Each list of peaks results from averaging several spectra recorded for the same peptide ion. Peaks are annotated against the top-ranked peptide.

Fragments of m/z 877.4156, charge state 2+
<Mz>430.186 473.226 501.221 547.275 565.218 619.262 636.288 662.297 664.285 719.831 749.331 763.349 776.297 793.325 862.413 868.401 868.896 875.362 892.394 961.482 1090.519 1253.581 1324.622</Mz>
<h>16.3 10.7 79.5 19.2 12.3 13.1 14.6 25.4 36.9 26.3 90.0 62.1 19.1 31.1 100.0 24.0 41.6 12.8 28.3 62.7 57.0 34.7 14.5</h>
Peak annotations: 862.413 y7+, 749.331 y6+, 501.221 b5+, 961.482 y8+, 763.349 y13++, 1090.519 y9+, 868.896 p-NH3++, 664.285 b6+, 1253.581 y10+, 793.325 b7+, 892.394 b8+, 719.831 y12++, 662.297 y5+, 868.401 p-H2O++, 547.275 y4+, 776.297 b7-NH3+, 430.186 b4+, 636.288 a6+, 1324.622 y11+, 875.362 b8-NH3+, 473.226 a5+
Suggested sequence: DISNAYEVLSDDEKR (firm, 99%)
Monoisotopic mass: 1752.8166 Da; Bonds covered: 10 of 14

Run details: Organism(s): Zea mays. Fragmentation by CID.